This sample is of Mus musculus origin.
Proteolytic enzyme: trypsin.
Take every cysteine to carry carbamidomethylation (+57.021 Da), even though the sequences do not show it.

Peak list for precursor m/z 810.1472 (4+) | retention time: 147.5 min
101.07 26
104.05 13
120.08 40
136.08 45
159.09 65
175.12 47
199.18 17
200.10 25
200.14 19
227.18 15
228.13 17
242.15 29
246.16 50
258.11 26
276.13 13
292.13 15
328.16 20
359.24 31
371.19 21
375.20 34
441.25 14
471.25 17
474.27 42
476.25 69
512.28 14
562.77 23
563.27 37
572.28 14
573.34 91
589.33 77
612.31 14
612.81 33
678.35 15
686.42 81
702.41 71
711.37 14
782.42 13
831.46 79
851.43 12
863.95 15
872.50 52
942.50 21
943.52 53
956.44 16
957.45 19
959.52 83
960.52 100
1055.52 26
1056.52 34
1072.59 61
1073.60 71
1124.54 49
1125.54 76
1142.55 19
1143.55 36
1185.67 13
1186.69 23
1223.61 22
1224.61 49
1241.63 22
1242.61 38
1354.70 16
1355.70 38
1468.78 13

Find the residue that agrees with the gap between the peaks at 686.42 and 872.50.
The peaks are 186.08 apart, matching tryptophan (W) with residue mass 186.08.

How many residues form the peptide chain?
29 residues long.

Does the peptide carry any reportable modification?
Nope.

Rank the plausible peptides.
AQQLAQAASLYQFQADANDMEAWLVDALR
Assignment confidence: 99%

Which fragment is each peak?
573.34 → y5
686.42 → y6
1073.60 → y9 iso1
159.09 → imm(W)
1072.59 → y9
872.50 → y7
175.12 → y1
136.08 → imm(Y)
474.27 → y4
120.08 → imm(F)
359.24 → y3
101.07 → imm(Q)
200.10 → b2
328.16 → b3
512.28 → b5
711.37 → b7
441.25 → b4
104.05 → imm(M)
782.42 → b8
851.43 → b9-H2O
Probable second peptide in the scan: NLFTHLDDVSVLLQEIITEAR [z=3] - b2 228.13, y2 246.16, y3 375.20, y4 476.25, y5 589.33, y6 702.41, y7 831.46, b8 956.44, y8 959.52, b9 1055.52, b10 1142.55, b12 1354.70